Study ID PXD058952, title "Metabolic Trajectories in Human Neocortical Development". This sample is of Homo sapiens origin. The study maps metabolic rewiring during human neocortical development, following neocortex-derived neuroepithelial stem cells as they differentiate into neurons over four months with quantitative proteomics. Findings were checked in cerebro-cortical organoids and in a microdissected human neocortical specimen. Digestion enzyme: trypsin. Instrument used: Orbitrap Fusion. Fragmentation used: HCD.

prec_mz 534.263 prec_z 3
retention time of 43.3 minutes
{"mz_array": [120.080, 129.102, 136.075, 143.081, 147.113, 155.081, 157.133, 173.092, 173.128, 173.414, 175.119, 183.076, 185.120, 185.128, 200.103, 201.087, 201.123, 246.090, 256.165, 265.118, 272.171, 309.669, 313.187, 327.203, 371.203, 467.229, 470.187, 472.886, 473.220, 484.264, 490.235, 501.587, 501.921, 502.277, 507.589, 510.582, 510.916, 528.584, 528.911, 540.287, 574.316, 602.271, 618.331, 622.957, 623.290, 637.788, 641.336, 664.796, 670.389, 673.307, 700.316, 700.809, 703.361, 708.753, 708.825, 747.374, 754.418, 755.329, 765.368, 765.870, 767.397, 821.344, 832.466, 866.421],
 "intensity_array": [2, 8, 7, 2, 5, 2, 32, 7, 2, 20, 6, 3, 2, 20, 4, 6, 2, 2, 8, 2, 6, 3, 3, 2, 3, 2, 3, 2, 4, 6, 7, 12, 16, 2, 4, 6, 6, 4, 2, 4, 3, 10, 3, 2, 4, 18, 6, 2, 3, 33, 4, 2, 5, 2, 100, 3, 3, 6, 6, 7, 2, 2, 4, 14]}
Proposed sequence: ALAAAGYDVEKNNSR, carrying a sodium ion in place of a proton (+21.982 Da) at an undetermined site
P(correct): 90%
Peak annotations: 708.825 y13++; 673.307 y12++; 157.133 a2; 185.128 b2; 637.788 y11++; 602.271 y10++; 256.165 b3; 136.075 imm(Y); 765.870 y14++ iso1; 490.235 y4; 175.119 y1; 510.916 y14+++ iso1; 765.368 y14++; 510.582 y14+++; 755.329 b8; 528.584 precursor-NH3+++; 700.316 y13-NH3++; 200.103 int(AAG); 747.374 y6; 309.669 y5++; 143.081 int(AA); 664.796 y12-NH3++; 327.203 b4; 472.886 y13+++